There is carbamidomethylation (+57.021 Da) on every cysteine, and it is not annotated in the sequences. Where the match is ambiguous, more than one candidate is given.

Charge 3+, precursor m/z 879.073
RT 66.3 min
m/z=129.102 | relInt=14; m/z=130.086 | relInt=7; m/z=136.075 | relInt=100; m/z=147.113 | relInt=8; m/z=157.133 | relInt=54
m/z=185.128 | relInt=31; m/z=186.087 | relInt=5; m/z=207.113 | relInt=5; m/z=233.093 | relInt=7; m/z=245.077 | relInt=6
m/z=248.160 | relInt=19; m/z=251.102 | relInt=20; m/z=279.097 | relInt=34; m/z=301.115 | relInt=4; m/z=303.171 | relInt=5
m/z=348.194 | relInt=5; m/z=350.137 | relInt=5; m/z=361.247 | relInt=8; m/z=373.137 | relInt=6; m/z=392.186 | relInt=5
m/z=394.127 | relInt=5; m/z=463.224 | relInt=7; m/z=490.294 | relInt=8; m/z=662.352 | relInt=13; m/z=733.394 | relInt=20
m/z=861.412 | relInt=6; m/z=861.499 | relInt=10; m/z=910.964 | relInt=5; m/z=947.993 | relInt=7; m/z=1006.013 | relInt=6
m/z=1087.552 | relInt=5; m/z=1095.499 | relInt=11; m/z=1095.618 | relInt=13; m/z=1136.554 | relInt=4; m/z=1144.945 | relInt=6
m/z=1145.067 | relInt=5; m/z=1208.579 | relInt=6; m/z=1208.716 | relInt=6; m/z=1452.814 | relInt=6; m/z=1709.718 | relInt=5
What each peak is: y1 = 147.113, y2 = 248.160, y3 = 361.247, y4 = 490.294, y6 = 662.352, b2 = 185.128, b3 = 348.194, b4 = 463.224, y1-H2O = 129.102, y1-NH3 = 130.086, a2 = 157.133, int(GQ) = 186.087, int(DE) = 245.077, int(YD-CO) = 251.102, int(YD) = 279.097, int(DGQ) = 301.115, int(EQD) = 373.137, int(LYD) = 392.186, int(DYD) = 394.127, imm(Y) = 136.075
Interpretation: ALYDYDGQEQDELSFKAGDELTK
How sure: 90%
Formula: C115H171N27O44; Explained intensity: 72%; Cleavages seen: 8 of 22; From protein: Protein kinase C and casein kinase substrate in neurons protein 1 (PACSIN1, Q9BY11); Location: 392-414; Measured neutral mass: 2634.197 Da; Order taken from the database: A1-L2, Y5-A17, G18-D19

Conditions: The sample was prepared from Homo sapiens. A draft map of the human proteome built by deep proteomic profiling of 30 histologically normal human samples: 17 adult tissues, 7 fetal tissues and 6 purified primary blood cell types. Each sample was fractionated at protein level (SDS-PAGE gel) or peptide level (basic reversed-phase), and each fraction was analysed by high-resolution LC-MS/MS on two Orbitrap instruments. The sample: clinical group: histologically normal; time: adult; material: frontal cortex; extract: basic reversed-phase peptide fractionation; method: basic reversed-phase fractionation, LTQ Orbitrap Elite; fraction: 24. The digesting enzyme was trypsin. MS/MS fragmentation: HCD.